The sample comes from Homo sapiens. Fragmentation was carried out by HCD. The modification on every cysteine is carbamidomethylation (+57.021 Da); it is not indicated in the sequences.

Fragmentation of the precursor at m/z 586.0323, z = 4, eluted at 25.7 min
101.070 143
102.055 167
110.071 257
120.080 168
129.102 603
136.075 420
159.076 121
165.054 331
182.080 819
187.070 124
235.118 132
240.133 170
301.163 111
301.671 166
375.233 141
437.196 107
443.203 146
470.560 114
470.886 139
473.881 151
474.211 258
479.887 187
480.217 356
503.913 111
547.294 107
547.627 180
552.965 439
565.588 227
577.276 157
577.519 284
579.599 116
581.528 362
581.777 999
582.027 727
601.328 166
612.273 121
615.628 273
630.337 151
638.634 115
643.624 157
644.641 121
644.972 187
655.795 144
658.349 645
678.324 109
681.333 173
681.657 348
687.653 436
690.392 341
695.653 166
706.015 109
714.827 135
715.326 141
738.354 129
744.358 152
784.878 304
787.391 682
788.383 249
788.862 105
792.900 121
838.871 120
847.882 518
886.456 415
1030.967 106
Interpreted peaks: {"101.070": "a1", "102.055": "immonium E", "110.071": "immonium H", "120.080": "b2-H2O 2+", "240.133": "b2-NH3", "301.163": "y5 2+", "375.233": "y3", "443.203": "b12 3+", "565.588": "y15 3+", "581.528": "prec-H2O 4+", "581.777": "prec-NH3 4+", "582.027": "prec-NH3 4+ isotope", "601.328": "y5", "612.273": "b11-NH3 2+", "630.337": "b6-NH3", "643.624": "y17 3+", "655.795": "b12-NH3 2+", "658.349": "y6", "695.653": "y19 3+", "738.354": "y20 3+", "787.391": "y7", "838.871": "y15-H2O 2+", "847.882": "y15 2+", "886.456": "y8"}
Matches:
1. QKGVPHPEDDHSQVEGPESLR (confidence 0.99)
Monoisotopic mass: 2340.1095 Da; Precursor mass error: -4.0 ppm; Matched intensity: 44%; Protein match: Pyridoxal-dependent decarboxylase domain-containing protein 1 (PDXDC1, Q6P996); Protein positions: 768-788; Organism: Homo sapiens